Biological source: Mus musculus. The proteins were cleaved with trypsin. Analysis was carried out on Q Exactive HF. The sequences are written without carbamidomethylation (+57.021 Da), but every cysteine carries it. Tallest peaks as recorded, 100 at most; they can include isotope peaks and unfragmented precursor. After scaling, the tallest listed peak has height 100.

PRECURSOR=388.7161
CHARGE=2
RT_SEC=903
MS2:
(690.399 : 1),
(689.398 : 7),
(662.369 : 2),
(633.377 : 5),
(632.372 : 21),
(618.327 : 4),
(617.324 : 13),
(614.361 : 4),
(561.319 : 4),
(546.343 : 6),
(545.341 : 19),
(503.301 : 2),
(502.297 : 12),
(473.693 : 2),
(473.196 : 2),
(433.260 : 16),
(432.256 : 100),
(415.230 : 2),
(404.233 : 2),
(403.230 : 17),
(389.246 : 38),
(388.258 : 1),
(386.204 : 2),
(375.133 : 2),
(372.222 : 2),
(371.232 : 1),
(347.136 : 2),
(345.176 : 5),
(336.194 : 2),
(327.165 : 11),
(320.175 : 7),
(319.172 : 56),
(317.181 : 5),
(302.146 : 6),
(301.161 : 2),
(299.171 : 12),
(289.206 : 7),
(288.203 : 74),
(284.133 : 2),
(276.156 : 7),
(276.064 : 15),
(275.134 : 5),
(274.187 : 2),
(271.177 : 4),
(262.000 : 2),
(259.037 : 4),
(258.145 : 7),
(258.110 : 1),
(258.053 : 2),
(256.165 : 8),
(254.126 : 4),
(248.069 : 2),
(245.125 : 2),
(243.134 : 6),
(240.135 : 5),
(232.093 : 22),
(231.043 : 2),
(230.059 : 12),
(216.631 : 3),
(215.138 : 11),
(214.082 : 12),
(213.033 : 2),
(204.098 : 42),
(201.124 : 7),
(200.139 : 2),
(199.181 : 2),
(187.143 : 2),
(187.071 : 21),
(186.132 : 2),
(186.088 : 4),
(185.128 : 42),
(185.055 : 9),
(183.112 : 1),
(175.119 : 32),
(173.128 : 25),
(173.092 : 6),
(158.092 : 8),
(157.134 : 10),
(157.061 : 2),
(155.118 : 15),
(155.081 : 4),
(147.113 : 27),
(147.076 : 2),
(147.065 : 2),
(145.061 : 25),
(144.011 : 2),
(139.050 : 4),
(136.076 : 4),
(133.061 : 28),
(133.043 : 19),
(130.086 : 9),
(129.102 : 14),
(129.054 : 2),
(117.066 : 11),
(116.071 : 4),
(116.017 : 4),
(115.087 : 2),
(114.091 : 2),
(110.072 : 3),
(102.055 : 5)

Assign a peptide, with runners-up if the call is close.
SGSIIGSR (confidence 99%)

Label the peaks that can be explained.
117.066 a2 | 145.061 b2 | 158.092 y1-NH3 | 173.128 SI-CO internal | 175.119 y1 | 183.112 SI-H2O internal | 201.124 SI internal | 204.098 a3 | 214.082 b3-H2O | 216.631 y4^2+ | 232.093 b3 | 240.135 GSI-H2O internal | 245.125 y2-NH3 | 258.145 GSI internal | 301.161 y3-H2O | 302.146 y3-NH3 | 317.181 a4 | 319.172 y3 | 320.175 y3 isotope | 327.165 b4-H2O | 336.194 y7-H2O^2+ | 345.176 b4 | 371.232 GSII internal | 415.230 y4-NH3 | 432.256 y4 | 433.260 y4 isotope | 545.341 y5 | 546.343 y5 isotope | 614.361 y6-H2O | 632.372 y6 | 633.377 y6 isotope | 689.398 y7 | 690.399 y7 isotope

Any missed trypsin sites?
It has none.

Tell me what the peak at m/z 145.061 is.
The peak at m/z 145.061 is assigned to b2, which represents the first 2 residues (SG), charge 1+.

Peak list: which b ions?
b2, b3 and b4.

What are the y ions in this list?
y1, y3, y4, y5, y6 and y7.